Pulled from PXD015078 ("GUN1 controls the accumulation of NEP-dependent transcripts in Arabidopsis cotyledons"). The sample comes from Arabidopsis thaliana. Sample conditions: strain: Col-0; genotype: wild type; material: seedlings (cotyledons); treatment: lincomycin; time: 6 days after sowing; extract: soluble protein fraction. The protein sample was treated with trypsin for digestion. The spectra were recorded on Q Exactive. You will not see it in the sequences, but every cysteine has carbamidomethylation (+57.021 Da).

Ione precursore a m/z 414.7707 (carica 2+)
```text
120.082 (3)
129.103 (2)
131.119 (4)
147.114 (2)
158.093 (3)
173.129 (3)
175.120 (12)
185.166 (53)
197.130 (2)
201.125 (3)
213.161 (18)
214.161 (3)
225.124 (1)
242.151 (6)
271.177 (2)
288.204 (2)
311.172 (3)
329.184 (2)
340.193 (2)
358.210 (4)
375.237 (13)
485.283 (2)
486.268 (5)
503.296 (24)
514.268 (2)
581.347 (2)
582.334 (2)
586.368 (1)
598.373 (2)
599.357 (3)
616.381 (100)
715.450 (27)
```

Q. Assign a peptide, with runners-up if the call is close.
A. IVLQSIR
Conf.: 99%

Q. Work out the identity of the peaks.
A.
616.381 → y5
185.166 → a2
715.450 → y6
503.296 → y4
213.161 → b2
375.237 → y3
175.120 → y1
242.151 → internal LQ
486.268 → y4-NH3
358.210 → y3-NH3
599.357 → y5-NH3
173.129 → internal SI-CO
158.093 → y1-NH3
311.172 → internal LQS-H2O
201.125 → internal SI
329.184 → internal LQS
271.177 → y2-NH3
485.283 → y4-H2O
598.373 → y5-H2O
288.204 → y2

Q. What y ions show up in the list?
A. y1, y2, y3, y4, y5 and y6.

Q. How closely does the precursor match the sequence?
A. The theoretical m/z is 414.7687, which gives an error of +4.8 ppm.

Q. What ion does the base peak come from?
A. What appears at m/z 616.381 is y5, namely the last 5 residues (LQSIR), charge 1+.

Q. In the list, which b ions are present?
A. b2.